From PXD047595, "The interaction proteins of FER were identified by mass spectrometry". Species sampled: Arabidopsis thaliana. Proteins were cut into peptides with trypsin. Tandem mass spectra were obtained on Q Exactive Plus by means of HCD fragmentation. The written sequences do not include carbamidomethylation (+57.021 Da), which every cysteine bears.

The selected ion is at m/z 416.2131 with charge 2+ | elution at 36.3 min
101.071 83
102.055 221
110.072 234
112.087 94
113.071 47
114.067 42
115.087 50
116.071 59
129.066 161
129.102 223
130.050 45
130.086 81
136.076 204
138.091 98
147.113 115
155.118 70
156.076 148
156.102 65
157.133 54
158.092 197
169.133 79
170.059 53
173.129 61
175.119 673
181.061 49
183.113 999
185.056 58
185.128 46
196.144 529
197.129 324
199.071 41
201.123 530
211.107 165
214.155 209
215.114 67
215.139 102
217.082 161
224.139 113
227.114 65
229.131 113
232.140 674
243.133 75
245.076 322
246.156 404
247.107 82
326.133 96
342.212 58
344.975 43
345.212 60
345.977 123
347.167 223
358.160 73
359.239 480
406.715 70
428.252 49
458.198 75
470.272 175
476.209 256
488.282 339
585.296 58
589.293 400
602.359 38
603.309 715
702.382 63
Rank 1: EVDELAR
Reliability: very strong
Precursor mass error: -2.1 ppm
Matched intensity: 38%
Bond coverage: 6 of 6
Source protein: T-complex protein 1 subunit beta (CCT2, Q940P8)
Protein positions: 415-421
Taxon: Arabidopsis thaliana
Precursor neutral mass: 830.412 Da
Peak assignments: {"y1": 175.119, "y2": 246.156, "y3": 359.239, "y4": 488.282, "y5": 603.309, "y6": 702.382, "y1-NH3": 158.092, "y2-NH3": 229.131, "y3-NH3": 342.212, "y4-H2O": 470.272, "y5-H2O": 585.296, "b2-H2O": 211.107, "b3-H2O": 326.133, "a1": 102.055, "a2": 201.123, "DEL internal": 358.160, "imm R-NH3": 112.087}